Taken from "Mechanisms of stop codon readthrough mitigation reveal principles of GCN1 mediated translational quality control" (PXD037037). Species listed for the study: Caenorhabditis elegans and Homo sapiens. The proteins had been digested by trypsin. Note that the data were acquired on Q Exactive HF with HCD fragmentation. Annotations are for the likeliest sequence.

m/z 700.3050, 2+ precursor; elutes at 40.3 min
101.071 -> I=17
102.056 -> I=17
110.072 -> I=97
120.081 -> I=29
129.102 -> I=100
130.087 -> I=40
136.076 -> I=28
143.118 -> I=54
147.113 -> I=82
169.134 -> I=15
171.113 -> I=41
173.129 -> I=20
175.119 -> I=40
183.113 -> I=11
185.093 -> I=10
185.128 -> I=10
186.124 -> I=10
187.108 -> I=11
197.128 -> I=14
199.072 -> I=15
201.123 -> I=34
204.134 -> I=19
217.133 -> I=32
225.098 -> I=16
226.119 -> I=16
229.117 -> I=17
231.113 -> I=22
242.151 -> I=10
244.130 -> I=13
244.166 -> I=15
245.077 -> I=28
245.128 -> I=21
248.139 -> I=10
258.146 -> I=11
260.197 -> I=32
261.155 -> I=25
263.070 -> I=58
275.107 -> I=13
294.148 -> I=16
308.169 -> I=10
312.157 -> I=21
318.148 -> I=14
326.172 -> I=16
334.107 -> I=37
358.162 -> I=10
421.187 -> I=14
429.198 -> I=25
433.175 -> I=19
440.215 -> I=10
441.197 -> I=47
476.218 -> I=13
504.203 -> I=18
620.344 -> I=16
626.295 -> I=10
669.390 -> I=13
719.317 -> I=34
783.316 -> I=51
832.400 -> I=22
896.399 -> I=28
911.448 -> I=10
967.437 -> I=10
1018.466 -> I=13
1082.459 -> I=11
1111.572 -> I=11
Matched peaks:
147.11 → y1 +K
261.16 → y2 +N
421.19 → y3 +C[+57.0215]
783.32 → y7
896.40 → y8 +L
967.44 → y9 +A
1082.46 → y10 +D
171.11 → b2 +AV
318.15 → b3 +M[+15.9949]
433.18 → b4 +D
129.10 → y1-H2O
130.09 → y1-NH3
244.13 → y2-NH3
719.32 → y7-CH4SO
832.40 → y8-CH4SO
1018.47 → y10-CH4SO
440.22 → b5-CH4SO
143.12 → a2
242.15 → ALG internal
258.15 → LGS internal
334.11 → M[+15.9949]DA internal
Sequence: AVM[+15.9949]DALGSAM[+15.9949]C[+57.0215]NK
Confidence in the match: secure
Formula: C54H94N16O21S3; Calculated mass: 1398.5942 Da; Matched intensity: 41%; Bonds covered: 8 of 12; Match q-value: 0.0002; Species: Caenorhabditis elegans; Measured neutral mass: 1398.595 Da; Residues the ladder does not order: A1-V2, G7-M10